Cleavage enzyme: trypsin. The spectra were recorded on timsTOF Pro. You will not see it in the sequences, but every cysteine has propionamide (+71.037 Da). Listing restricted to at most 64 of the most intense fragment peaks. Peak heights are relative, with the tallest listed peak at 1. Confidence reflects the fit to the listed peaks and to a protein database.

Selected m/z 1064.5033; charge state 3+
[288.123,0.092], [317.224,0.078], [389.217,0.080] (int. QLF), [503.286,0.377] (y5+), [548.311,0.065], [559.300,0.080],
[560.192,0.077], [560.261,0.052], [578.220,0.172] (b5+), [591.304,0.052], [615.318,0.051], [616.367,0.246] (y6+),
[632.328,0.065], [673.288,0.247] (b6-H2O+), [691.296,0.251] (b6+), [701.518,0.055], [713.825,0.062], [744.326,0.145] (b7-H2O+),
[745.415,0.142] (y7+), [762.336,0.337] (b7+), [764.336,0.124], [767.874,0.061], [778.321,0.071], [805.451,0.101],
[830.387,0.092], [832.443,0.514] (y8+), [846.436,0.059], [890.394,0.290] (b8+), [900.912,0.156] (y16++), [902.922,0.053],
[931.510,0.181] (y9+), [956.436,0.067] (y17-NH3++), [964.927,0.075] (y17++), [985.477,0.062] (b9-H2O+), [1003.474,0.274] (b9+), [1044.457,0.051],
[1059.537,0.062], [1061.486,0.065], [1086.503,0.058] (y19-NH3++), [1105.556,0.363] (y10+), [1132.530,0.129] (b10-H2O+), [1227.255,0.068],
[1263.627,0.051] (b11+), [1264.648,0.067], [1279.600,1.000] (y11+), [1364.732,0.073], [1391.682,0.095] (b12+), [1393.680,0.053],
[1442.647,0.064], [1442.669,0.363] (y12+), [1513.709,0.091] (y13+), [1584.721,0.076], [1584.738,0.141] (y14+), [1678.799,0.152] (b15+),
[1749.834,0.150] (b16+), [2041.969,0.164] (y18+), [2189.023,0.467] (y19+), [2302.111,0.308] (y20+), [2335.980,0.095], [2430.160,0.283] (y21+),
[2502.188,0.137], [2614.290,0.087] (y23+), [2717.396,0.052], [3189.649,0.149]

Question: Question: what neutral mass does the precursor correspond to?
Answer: Neutral mass = 3 × (m/z − 1.00728) = 3190.488 Da.

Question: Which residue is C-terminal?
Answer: Lysine, symbol K.

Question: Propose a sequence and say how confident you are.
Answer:
1. SEEMTLAQLFLQSEAAYCCVSELGELGK (confidence 99%)

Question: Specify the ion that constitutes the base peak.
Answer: m/z 1279.600 represents y11+, namely the last 11 residues (CCVSELGELGK), charge 1+.